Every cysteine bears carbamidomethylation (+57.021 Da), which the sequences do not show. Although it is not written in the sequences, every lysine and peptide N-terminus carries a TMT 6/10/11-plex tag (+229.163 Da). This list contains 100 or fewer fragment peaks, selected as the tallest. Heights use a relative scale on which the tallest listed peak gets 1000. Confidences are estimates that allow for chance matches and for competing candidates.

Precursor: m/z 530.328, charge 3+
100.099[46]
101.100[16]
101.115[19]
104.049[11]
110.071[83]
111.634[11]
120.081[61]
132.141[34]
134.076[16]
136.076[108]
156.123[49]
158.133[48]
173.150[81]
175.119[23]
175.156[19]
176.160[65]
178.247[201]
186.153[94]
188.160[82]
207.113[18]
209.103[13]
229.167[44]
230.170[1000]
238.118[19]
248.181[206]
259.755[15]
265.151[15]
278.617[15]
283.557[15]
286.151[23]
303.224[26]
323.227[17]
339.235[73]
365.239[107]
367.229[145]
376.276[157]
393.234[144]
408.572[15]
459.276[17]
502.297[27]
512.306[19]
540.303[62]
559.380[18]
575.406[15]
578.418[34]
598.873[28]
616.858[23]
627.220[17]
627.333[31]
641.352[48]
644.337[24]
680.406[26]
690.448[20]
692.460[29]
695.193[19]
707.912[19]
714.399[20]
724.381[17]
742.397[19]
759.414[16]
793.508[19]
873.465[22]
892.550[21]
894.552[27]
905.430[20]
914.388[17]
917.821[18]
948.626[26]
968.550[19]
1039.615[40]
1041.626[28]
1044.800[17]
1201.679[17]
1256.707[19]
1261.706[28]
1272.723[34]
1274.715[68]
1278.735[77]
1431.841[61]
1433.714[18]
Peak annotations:
376.28,y1
948.63,y4
598.87,y6^2+
393.23,b1
540.30,b2
641.35,b3
742.40,b4
724.38,b4-H2O
365.24,a1
512.31,a2
714.40,a4
120.08,immonium F
136.08,immonium Y
230.17,whole tag
Call: YFTTNKK (highly likely, 90%)
Theoretical neutral mass: 1587.9593 Da
Intensity explained: 42%
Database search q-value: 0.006
Protein: AP-2 complex subunit beta (AP2B1, P63010)
Position in protein: 6-12
Organism: Homo sapiens
Neutral mass: 1587.962 Da

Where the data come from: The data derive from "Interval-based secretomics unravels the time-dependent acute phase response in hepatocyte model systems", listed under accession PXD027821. This sample is of Homo sapiens origin. The protein sample was treated with trypsin for digestion. Instrument for these spectra: Q Exactive.